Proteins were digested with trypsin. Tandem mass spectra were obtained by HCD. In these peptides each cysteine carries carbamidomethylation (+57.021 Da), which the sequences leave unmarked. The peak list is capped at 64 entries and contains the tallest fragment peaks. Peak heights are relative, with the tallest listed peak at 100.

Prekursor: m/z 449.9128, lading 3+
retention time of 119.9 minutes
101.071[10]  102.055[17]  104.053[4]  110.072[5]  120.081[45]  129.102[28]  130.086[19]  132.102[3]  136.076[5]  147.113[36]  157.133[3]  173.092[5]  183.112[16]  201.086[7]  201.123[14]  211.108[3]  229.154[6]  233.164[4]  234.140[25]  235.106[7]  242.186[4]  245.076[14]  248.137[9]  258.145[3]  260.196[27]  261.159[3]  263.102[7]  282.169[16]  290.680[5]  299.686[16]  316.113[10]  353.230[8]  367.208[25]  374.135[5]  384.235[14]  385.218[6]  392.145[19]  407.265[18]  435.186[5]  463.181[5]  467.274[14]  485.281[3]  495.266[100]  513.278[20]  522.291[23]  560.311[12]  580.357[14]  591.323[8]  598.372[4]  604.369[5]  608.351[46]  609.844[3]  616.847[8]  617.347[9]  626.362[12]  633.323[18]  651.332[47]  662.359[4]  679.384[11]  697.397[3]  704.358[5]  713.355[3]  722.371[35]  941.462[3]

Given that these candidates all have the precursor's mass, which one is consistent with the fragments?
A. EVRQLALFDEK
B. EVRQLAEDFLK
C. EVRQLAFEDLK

Final answer: B, EVRQLAEDFLK. How many b and y ions does each candidate match? 9 for A, 13 for B and 10 for C.

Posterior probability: 99%
Fragment matches: 101.071 is imm. Q, 102.055 is a1, 120.081 is imm. F, 129.102 is y1-H2O, 130.086 is y1-NH3, 147.113 is y1, 173.092 is internal-AE-CO, 201.086 is internal-AE, 201.123 is a2, 211.108 is b2-H2O, 233.164 is internal-FL-CO, 235.106 is internal-DF-CO, 242.186 is y2-H2O, 245.076 is internal-ED, 248.137 is b4-H2O++, 260.196 is y2, 261.159 is internal-FL, 263.102 is internal-DF, 316.113 is internal-AED, 367.208 is b3-H2O, 374.135 is internal-EDF-H2O, 384.235 is internal-VRQ, 385.218 is b3, 392.145 is internal-EDF, 407.265 is y3, 463.181 is internal-AEDF, 485.281 is a4, 495.266 is b4-H2O, 513.278 is b4, 522.291 is y4, 560.311 is y9++, 608.351 is b5-H2O, 609.844 is y10++, 626.362 is b5, 633.323 is y5-H2O, 651.332 is y5, 679.384 is b6-H2O, 697.397 is b6, 704.358 is y6-H2O, 722.371 is y6, 941.462 is b8